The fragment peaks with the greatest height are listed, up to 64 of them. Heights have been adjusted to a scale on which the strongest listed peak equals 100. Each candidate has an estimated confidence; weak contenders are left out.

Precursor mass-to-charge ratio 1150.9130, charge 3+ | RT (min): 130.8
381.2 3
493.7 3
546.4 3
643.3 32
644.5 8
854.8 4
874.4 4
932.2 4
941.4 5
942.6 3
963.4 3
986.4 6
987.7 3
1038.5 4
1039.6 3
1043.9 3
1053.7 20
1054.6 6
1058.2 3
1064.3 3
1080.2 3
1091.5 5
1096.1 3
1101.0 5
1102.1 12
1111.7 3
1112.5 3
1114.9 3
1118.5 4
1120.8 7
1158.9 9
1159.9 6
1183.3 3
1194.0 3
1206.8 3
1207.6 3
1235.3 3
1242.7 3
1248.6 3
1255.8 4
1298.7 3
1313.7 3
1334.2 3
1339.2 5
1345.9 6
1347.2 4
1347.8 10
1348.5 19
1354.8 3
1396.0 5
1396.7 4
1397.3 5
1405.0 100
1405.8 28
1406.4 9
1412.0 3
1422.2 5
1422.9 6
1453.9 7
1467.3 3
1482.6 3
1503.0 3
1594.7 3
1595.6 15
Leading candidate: DESLYPSIVHMFAVNVFRPLPPPSNPPGEIM, 0.90
Modifications: none; Order not fixed by the main ion series: D1-Y5, P6-N15, V16-R18, P23-S24, P27-M31
What each peak is: 546.4 -> y5, 643.3 -> y6, 941.4 -> y9, 1038.5 -> y10, 1248.6 -> y12, 874.4 -> y16++, 1422.2 -> y26++, 1053.7 -> b18++, 1102.1 -> b19++, 1158.9 -> b20++, 1255.8 -> b22++, 1347.8 -> b24++, 1405.0 -> b25++, 986.4 -> b9-H2O, 942.6 -> y9 13C, 1039.6 -> y10 13C

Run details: Sample species: Schizosaccharomyces pombe OY26. Recorded for this sample: strain: oy26; material: whole cell lysate; extract: in-gel digest with AspN. The proteins had been digested by Asp-N. Acquisition: CID on LTQ Orbitrap Elite. MS2 resolution: low (0.5 m/z tolerance).